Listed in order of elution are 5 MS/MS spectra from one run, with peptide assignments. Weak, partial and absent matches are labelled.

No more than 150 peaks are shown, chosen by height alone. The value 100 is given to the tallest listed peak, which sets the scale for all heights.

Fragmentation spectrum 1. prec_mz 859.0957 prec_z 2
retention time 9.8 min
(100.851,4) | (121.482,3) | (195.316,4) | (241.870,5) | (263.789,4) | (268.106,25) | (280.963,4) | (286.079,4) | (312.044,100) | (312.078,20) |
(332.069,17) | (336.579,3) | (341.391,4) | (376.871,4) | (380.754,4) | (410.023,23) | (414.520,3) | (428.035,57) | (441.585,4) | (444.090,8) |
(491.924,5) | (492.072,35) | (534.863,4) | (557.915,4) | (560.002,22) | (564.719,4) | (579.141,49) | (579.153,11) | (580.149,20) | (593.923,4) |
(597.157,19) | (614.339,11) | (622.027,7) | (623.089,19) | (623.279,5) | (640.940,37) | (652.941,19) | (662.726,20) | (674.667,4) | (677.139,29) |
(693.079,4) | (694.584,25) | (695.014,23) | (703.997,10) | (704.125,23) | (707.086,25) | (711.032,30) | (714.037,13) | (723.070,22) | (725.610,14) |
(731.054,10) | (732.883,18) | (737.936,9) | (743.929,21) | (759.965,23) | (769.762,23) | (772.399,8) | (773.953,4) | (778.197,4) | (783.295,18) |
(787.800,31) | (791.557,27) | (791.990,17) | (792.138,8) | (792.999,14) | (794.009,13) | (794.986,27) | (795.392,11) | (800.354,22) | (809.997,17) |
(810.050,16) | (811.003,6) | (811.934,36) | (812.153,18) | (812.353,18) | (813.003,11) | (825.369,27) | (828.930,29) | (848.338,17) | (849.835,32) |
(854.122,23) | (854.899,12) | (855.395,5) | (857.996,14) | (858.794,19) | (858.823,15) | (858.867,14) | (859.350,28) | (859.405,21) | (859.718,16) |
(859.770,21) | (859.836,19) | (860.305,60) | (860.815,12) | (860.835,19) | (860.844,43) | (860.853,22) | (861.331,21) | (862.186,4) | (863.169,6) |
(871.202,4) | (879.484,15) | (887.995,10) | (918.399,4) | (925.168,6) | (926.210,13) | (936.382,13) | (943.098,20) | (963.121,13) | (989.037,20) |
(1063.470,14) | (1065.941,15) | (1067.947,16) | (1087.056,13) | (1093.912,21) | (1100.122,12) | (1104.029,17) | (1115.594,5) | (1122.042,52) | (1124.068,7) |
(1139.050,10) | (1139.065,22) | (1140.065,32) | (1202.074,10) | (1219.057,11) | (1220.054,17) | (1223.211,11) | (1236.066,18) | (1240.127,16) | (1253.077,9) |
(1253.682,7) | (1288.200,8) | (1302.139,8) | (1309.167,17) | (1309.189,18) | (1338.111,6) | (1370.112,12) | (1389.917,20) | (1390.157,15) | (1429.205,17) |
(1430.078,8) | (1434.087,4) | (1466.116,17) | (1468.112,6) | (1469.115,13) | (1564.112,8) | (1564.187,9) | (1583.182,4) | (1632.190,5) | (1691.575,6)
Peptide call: unknown

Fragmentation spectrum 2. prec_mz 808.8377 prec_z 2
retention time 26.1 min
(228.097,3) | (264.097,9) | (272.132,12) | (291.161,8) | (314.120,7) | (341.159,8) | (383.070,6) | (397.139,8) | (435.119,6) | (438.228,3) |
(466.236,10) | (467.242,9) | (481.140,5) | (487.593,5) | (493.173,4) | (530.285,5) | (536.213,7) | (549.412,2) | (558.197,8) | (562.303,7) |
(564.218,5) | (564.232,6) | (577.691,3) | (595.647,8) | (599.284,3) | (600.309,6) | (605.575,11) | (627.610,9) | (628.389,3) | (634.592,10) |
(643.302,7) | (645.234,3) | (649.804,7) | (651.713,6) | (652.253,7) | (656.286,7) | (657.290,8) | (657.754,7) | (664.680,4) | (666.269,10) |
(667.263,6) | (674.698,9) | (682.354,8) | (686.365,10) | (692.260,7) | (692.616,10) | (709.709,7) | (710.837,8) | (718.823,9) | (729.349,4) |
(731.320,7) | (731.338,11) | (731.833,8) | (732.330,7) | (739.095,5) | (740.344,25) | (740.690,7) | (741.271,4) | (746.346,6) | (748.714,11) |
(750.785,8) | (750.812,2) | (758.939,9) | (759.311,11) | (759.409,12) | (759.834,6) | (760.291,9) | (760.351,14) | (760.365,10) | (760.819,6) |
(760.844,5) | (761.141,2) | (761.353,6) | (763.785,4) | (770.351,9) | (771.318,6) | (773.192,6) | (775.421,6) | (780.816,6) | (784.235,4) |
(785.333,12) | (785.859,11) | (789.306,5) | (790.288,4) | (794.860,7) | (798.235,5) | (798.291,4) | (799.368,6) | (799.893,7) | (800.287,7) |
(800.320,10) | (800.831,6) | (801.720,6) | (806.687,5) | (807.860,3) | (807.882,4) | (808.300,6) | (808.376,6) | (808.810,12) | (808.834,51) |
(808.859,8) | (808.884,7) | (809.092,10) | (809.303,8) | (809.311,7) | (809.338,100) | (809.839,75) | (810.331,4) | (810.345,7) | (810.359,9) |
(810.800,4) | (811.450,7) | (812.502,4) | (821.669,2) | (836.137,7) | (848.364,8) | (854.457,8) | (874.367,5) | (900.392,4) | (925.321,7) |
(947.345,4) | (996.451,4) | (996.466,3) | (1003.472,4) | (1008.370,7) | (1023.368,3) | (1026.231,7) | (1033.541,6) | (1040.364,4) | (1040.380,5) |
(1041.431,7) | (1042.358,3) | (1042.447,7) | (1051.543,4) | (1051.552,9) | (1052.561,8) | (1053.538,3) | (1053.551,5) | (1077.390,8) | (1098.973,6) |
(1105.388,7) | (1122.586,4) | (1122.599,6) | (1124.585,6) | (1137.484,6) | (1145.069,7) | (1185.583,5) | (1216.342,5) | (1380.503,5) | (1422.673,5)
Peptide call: unassigned

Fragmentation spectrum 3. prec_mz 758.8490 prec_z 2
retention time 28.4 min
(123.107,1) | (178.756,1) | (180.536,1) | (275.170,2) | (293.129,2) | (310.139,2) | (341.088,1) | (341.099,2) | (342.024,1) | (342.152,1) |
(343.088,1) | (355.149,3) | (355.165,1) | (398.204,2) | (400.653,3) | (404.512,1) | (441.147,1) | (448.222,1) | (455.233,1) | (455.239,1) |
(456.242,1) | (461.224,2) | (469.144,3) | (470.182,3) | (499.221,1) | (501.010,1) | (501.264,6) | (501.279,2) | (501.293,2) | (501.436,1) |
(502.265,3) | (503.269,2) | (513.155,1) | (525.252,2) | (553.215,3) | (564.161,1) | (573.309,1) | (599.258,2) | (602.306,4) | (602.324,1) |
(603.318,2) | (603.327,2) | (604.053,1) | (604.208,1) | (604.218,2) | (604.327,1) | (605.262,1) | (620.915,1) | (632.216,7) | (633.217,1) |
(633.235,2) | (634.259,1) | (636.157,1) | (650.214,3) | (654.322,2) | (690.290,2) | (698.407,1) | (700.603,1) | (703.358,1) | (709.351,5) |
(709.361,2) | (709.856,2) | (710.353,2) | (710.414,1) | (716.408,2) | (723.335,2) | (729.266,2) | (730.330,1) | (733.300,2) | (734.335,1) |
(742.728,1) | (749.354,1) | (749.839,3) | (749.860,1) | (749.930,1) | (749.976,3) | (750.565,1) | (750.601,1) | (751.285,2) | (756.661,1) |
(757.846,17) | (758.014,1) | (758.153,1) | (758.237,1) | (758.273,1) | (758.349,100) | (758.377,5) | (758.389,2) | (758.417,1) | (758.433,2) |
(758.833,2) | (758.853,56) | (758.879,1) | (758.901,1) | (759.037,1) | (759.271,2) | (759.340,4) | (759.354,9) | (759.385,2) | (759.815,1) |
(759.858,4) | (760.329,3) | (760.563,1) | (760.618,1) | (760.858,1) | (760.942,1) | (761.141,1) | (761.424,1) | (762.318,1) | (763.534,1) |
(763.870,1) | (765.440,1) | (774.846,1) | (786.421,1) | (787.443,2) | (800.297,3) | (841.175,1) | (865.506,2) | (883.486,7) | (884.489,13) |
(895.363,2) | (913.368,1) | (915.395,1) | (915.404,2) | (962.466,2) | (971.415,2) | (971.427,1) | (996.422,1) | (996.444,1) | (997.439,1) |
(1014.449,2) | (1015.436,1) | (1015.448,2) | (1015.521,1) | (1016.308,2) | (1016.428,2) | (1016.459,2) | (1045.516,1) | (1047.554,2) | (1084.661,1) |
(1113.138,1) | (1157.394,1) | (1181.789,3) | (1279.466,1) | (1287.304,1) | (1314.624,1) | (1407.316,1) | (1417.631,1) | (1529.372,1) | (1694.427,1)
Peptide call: no confident match

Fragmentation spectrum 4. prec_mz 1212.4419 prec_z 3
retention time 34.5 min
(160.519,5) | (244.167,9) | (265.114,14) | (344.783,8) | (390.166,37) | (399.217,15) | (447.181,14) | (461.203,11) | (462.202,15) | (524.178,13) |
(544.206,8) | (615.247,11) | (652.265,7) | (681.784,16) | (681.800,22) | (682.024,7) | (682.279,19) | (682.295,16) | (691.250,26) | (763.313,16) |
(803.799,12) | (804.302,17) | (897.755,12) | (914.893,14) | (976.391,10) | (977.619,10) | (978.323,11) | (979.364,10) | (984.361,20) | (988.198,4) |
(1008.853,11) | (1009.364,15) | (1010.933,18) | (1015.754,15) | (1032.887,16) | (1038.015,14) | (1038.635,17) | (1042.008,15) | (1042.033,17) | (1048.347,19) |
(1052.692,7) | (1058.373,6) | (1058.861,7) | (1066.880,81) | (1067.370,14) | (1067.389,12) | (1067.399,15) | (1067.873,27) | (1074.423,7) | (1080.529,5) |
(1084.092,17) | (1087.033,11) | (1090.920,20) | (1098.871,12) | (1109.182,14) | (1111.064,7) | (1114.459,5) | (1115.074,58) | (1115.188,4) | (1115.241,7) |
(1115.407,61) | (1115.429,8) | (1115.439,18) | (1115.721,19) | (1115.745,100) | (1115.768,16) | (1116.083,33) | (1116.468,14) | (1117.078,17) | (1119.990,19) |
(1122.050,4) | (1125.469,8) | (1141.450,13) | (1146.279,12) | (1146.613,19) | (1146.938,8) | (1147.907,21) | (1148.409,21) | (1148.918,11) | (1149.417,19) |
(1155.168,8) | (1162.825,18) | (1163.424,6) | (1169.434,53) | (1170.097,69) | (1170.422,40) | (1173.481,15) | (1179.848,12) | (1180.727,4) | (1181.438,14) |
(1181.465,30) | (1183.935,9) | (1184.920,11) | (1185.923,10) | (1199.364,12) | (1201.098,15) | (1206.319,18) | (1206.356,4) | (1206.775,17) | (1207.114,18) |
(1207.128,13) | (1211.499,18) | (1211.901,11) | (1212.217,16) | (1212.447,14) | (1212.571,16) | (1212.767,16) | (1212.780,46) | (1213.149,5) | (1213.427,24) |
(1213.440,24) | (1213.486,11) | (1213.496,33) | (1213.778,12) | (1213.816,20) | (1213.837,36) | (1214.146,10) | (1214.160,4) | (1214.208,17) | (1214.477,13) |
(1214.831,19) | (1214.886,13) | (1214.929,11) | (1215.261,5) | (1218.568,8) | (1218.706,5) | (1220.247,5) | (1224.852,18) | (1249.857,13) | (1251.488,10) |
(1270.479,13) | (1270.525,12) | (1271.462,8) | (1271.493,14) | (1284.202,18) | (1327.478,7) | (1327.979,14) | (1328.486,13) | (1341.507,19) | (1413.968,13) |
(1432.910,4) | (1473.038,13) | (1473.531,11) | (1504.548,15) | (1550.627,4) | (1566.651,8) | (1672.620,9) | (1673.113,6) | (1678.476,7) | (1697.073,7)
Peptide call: [Acetyl]-SYPADDYESEAAYDPY[Phospho]AY[Phospho]PSDYDMHTGDPK (0.50); else [Acetyl]-SYPADDYESEAAYDPYAY[Phospho]PSDY[Phospho]DMHTGDPK (0.10); else [Acetyl]-SYPADDYESEAAY[Phospho]DPY[Phospho]AYPSDYDMHTGDPK (0.10); else [Acetyl]-SYPADDYESEAAYDPY[Phospho]AYPSDY[Phospho]DMHTGDPK (0.05)
The peaks do not settle the modification site.
Explained peaks, taking the likeliest candidate: 244.167 -> y2; 681.784 -> y12++; 1008.853 -> y16++; 1147.907 -> y18++; 1473.038 -> y24++; 1115.074 -> y28+++; 390.166 -> b3; 461.203 -> b4; 691.250 -> b6; 1270.479 -> b11; 1341.507 -> b12; 1504.548 -> b13; 1181.438 -> b10-H2O; 265.114 -> a2; 1206.775 -> parent-NH3+++; 1212.447 -> parent+++; 1115.407 -> y28+++ M+1; 1148.409 -> y18++ M+1; 1148.918 -> y18++ M+2; 1149.417 -> y18++ M+3; 1207.114 -> parent-NH3+++ M+1; 1212.780 -> parent+++ M+1; 1271.493 -> b11 M+1; 1473.531 -> y24++ M+1

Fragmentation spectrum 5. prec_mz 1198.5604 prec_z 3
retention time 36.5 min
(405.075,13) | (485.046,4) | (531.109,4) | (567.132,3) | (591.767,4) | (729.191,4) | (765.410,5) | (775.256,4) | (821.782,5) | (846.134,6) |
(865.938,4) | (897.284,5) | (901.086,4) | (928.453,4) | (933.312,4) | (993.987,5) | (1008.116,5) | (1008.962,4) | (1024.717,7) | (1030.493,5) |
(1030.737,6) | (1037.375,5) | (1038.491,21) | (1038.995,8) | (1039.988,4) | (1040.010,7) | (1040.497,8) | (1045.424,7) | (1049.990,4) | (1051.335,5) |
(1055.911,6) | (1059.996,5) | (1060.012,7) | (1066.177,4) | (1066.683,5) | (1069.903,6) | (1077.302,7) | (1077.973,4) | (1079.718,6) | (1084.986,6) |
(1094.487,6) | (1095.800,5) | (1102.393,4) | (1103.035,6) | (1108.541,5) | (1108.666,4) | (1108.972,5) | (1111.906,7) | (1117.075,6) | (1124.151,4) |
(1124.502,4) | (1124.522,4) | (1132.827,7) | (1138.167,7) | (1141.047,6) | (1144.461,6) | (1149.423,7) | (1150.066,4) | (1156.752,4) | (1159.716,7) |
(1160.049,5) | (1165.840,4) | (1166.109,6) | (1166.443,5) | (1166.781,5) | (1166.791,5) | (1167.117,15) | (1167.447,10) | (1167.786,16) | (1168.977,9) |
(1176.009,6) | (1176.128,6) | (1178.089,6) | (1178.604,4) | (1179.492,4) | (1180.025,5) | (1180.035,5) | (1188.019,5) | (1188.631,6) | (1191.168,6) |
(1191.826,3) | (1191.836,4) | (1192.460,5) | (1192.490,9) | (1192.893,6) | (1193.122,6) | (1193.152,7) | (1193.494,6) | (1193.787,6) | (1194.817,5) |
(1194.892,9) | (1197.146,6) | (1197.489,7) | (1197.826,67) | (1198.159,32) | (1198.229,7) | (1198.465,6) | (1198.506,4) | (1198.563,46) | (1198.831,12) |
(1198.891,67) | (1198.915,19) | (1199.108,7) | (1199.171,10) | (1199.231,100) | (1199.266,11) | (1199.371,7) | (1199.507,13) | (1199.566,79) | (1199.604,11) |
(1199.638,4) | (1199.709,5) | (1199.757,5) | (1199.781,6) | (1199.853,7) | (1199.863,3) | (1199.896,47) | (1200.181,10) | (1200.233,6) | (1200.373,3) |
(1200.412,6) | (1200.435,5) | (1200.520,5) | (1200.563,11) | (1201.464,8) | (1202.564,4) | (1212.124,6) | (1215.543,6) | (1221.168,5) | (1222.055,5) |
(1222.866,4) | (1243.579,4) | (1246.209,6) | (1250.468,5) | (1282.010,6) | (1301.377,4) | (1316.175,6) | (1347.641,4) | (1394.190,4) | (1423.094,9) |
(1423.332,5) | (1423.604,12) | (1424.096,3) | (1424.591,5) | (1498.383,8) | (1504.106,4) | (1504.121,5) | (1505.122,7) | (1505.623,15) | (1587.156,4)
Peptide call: unknown

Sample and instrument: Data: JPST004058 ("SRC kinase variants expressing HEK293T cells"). Species of origin: Homo sapiens. Sample conditions: strain: HEK293T; material: cell lysate; extract: TiO2 phosphopeptide enrichment. Enzyme used for proteolysis: trypsin.